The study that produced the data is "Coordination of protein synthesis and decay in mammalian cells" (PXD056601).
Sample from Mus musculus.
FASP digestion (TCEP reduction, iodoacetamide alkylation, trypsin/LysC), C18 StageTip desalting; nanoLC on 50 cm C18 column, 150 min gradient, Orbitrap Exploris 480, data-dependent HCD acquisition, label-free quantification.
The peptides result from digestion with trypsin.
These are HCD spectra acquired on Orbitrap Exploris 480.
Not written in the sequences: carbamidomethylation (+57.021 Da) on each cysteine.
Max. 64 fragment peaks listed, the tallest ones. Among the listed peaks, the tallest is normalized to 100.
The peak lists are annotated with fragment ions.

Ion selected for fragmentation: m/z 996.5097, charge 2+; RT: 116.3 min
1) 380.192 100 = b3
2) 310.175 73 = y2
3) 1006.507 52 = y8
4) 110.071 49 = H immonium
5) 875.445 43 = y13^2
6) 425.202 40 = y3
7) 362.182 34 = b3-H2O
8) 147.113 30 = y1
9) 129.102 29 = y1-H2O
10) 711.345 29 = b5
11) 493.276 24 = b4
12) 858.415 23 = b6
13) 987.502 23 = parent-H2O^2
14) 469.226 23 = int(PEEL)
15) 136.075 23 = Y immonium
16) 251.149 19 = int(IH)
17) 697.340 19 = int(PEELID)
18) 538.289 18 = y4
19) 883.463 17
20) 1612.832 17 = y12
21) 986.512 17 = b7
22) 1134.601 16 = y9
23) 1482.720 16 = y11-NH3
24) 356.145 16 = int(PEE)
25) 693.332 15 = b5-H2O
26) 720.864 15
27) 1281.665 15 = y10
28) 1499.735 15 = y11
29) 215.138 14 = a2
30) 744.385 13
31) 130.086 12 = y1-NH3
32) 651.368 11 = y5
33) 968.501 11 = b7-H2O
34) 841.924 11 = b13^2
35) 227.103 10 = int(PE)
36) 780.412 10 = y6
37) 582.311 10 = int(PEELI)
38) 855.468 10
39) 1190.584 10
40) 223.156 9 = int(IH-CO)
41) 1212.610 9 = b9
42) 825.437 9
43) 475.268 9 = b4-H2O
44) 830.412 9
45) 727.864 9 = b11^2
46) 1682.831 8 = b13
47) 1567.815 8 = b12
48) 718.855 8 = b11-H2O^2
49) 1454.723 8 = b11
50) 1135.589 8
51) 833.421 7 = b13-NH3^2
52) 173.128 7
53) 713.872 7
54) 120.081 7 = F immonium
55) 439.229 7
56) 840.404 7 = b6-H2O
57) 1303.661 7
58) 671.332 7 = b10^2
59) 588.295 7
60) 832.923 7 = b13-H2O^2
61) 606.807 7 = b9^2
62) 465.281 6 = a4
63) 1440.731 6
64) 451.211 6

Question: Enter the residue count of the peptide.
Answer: The peptide has 15 residues.

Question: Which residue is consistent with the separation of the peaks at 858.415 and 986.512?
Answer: The spacing comes out at 128.097. That corresponds to lysine (K), residue mass 128.095.

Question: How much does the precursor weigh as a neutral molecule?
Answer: Neutral mass: 1991.005 Da; formula: (m/z − 1.00728) × 2.

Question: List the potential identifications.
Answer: EIHLW[Dioxidation]FKPEELIDYK
Confidence in the match: good

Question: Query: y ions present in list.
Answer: y1, y2, y3, y4, y5, y6, y8, y9, y10, y11, y12 and y13.

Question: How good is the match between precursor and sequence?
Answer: m/z (calc) = 996.5093; error = +0.4 ppm.